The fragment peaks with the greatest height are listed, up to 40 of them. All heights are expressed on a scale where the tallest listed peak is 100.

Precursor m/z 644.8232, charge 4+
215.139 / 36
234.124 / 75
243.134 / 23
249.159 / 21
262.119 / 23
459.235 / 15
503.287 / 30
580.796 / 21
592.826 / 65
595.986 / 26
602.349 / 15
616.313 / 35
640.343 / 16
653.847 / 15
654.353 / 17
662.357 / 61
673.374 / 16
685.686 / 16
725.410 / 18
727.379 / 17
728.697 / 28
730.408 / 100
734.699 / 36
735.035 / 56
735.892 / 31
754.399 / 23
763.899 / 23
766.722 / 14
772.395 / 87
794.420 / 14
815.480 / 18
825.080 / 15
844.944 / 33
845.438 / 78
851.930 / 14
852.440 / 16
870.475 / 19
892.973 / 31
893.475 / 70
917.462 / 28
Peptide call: NFIEQEIDKDLASGVYNHVQTR, probability 90%
Modified residues: none | Chemical formula: C112H174N32O38 | Theoretical neutral mass: 2575.2667 Da | Precursor error: -1.2 ppm | Protein match: Glutamine--tRNA ligase (glnS, C0CXL0) | Location: 46-67 | Taxon: [Clostridium] asparagiforme | Precursor neutral mass: 2575.264 Da | Order taken from the database: N1-F2, E4-I7, K9-L11, S13-V15, N17-R22
Ion assignments:
215.139 / 36 = n/a
234.124 / 75 = a2
243.134 / 23 = n/a
249.159 / 21 = n/a
262.119 / 23 = b2
459.235 / 15 = y7²⁺
503.287 / 30 = n/a
580.796 / 21 = y10²⁺
592.826 / 65 = n/a
595.986 / 26 = n/a
602.349 / 15 = n/a
616.313 / 35 = y11²⁺
640.343 / 16 = n/a
653.847 / 15 = n/a
654.353 / 17 = n/a
662.357 / 61 = n/a
673.374 / 16 = n/a
685.686 / 16 = n/a
725.410 / 18 = n/a
727.379 / 17 = n/a
728.697 / 28 = n/a
730.408 / 100 = n/a
734.699 / 36 = y19³⁺
735.035 / 56 = y19³⁺ iso1
735.892 / 31 = n/a
754.399 / 23 = y6
763.899 / 23 = n/a
766.722 / 14 = n/a
772.395 / 87 = y20³⁺
794.420 / 14 = y14²⁺
815.480 / 18 = n/a
825.080 / 15 = n/a
844.944 / 33 = n/a
845.438 / 78 = n/a
851.930 / 14 = y15²⁺
852.440 / 16 = y15²⁺ iso1
870.475 / 19 = n/a
892.973 / 31 = n/a
893.475 / 70 = n/a
917.462 / 28 = y7

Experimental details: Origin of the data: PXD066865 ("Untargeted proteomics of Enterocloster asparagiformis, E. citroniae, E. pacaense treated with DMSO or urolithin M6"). Sample conditions: material: cell lysate; treatment: vehicle (DMSO); time: 4 h. Digestion was done with trypsin. Acquisition was done on Orbitrap Fusion.